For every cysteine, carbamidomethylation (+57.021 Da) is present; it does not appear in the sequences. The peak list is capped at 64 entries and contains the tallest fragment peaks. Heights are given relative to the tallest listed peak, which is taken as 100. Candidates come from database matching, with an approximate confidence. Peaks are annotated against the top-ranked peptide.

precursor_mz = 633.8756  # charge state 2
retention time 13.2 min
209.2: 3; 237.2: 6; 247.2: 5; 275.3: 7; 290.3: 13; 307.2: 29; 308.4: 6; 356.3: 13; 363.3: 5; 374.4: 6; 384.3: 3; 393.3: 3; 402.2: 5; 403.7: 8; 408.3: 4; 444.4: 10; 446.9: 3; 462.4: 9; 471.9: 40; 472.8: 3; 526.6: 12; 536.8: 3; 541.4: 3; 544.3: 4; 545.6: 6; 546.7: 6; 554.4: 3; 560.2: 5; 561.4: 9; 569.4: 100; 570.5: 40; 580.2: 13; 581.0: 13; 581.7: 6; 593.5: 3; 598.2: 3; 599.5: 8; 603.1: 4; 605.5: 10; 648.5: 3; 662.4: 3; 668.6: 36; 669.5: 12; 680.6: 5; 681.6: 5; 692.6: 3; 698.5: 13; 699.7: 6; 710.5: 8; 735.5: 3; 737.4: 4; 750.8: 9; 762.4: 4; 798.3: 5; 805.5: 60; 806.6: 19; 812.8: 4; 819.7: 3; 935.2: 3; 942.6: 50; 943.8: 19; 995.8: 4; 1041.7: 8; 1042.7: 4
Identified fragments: y5 = 569.4, y6 = 668.6, y7 = 805.5, y8 = 942.6, y8(2+) = 471.9, y9 = 1041.7, b4 = 462.4, b5 = 599.5, b6 = 698.5, b9 = 995.8, b2-NH3 = 209.2, b3-H2O = 307.2, b4-H2O = 444.4, y5 isotope = 570.5, y6 isotope = 669.5, y7 isotope = 806.6, y8 isotope = 943.8, y9 isotope = 1042.7
Candidate: KPVHHVPLSPR
Estimated confidence: 0.98
Modifications: none
Formula: C58H95N19O13
Calculated monoisotopic mass: 1265.7357 Da
Mass error: +0.8 ppm
Bond coverage: 6 of 10
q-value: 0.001
Precursor neutral mass: 1265.737 Da
Residues whose order the peaks leave open: K1-P2, P7-S9, P10-R11

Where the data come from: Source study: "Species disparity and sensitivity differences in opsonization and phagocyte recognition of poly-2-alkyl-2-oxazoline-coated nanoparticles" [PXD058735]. Nanoparticles incubated in serum, washed; bound proteins reduced, alkylated, trypsin digested, C18 desalted; nano-LC (3-40% ACN) on LTQ-Orbitrap XL, data-dependent acquisition with top-4 ion-trap CID MS/MS. The digest was prepared with trypsin. For these spectra the fragmentation method was CID. The fragment scans are low resolution (about ±0.5 m/z).